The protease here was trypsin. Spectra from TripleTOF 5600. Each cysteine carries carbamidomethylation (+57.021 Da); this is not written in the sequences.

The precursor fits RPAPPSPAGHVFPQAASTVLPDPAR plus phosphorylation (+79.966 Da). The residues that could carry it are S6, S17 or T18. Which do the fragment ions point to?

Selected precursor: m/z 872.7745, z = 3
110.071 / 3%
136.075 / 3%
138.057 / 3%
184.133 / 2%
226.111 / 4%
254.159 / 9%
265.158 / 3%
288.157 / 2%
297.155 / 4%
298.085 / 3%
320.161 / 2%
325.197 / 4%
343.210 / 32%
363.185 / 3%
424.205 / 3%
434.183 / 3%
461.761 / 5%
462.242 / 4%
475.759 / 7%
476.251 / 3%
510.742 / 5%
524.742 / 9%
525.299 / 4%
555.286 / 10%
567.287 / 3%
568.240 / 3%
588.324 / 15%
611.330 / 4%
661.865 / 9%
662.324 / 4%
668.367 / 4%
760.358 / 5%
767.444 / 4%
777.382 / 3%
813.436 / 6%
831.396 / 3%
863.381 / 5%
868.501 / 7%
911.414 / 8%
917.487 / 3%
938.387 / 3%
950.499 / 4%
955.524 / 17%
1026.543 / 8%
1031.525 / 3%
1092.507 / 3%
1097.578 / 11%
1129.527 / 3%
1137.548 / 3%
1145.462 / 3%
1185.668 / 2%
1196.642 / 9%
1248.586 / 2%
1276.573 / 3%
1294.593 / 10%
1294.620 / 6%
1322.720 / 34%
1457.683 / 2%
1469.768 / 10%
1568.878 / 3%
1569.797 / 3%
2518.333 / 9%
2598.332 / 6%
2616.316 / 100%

It sits on S6: RPAPPS[Phospho]PAGHVFPQAASTVLPDPAR. y9+ at 955.524, y13+ at 1322.720 and y14+ at 1469.768 can be explained by S6 but not by S17. Judged by y9+ at 955.524, y13+ at 1322.720 and y14+ at 1469.768, the fit is to S6 and not to T18.

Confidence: almost certain
Marked peaks: imm. H at 110.071 | b2+ at 254.159 | internal-STV at 288.157 | internal-PQA at 297.155 | b3+ at 325.197 | y3+ at 343.210 | internal-PAGHV at 462.242 | b10-H3PO4++ at 475.759 | b10++ at 524.742 | y5+ at 555.286 | b6-H3PO4+ at 588.324 | y13++ at 661.865 | y6+ at 668.367 | b14++ at 760.358 | y7+ at 767.444 | b9-H3PO4+ at 813.436 | b16++ at 831.396 | y8+ at 868.501 | b9+ at 911.414 | y18++ at 917.487 | b10-H3PO4+ at 950.499 | y9+ at 955.524 | y10+ at 1026.543 | b20++ at 1031.525 | y11+ at 1097.578 | b11-H2O+ at 1129.527 | b22++ at 1137.548 | b12-H3PO4+ at 1196.642 | b12-H2O+ at 1276.573 | b12+ at 1294.620 | y13+ at 1322.720 | y14+ at 1469.768 | prec+ at 2616.316